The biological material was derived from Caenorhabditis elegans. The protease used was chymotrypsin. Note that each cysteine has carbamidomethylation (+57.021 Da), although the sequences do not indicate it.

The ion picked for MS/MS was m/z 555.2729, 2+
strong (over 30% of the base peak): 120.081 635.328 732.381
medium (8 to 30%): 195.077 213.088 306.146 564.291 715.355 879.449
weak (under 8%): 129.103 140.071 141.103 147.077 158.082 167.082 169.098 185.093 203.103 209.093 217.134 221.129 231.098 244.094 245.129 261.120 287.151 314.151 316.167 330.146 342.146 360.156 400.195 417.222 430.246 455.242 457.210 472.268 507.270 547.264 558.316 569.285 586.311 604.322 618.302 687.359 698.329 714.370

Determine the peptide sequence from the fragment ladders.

The precursor ion at m/z 555.2729 carries charge 2+, so its neutral mass is 1108.531 Da.

From a start of water plus a proton (19.018), the y ions read from the C-terminal end:
y1 147.077: +128.059 = Q
y2 261.120: +114.043 = N
y3 417.222: +156.102 = R
y4 564.291: +147.069 = F
y5 635.328: +71.037 = A
y6 732.381: +97.053 = P
y7 879.449: +147.068 = F
The gap from the last y ion to the whole peptide (MH+) is 230.09, which corresponds to tentatively E + T, or M + V, order unknown

From these steps alone: <230.09>FPAFRNQ.

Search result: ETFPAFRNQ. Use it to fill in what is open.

The gap of 230.09 is ET, calculated 230.090.
Its calculated mass is 1108.530 Da, and the precursor gives 1108.531.

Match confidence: confident, 99%
What each peak is:
ion	m/z
immonium F	120.081
internal PA-28	141.103
y1	147.077
internal PA	169.098
a2	203.103
b2-18	213.088
internal FP-28	217.134
b2	231.098
y2-17	244.094
internal FP	245.129
y2	261.120
internal FPA	316.167
b3-18	360.156
y3-17	400.195
y3	417.222
b4-18	457.210
internal PAFR	472.268
y4-17	547.264
y4	564.291
internal PAFRN	586.311
y5-17	618.302
y5	635.328
y6-17	715.355
y6	732.381
y7	879.449